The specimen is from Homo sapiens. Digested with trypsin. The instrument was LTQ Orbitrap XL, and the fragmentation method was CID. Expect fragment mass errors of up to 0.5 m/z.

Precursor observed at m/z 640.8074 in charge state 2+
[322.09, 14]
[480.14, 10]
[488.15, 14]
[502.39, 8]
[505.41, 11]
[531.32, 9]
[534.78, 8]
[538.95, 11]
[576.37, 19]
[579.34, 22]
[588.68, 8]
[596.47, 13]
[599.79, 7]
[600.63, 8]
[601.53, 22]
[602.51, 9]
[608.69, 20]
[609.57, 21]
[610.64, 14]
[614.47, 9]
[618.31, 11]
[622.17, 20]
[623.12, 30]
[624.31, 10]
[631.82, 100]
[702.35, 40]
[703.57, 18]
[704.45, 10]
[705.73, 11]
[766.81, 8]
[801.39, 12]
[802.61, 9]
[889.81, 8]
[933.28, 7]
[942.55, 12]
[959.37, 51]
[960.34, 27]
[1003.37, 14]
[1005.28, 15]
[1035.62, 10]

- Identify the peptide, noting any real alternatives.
  C[+71.0371]M[+15.9949]GTVTLNQAR (probable, 90%)

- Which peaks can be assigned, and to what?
  322.09 → b(2)
480.14 → b(4)
488.15 → y(4)
579.34 → b(5)
601.53 → y(5)
602.51 → y(5) 13C
631.82 → parent-H2O^2+
702.35 → y(6)
801.39 → y(7)
942.55 → y(9)-NH3
959.37 → y(9)
960.34 → y(9) 13C
1035.62 → b(9)

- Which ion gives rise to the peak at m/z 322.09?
  The annotation at m/z 322.09 is b(2), which stands for the first 2 residues (CM), charge 1+.

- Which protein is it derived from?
  Cathelicidin antimicrobial peptide (CAMP, P49913), residues 108 to 118.

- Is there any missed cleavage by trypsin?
  It has none.

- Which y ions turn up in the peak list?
  y4, y5, y6, y7 and y9.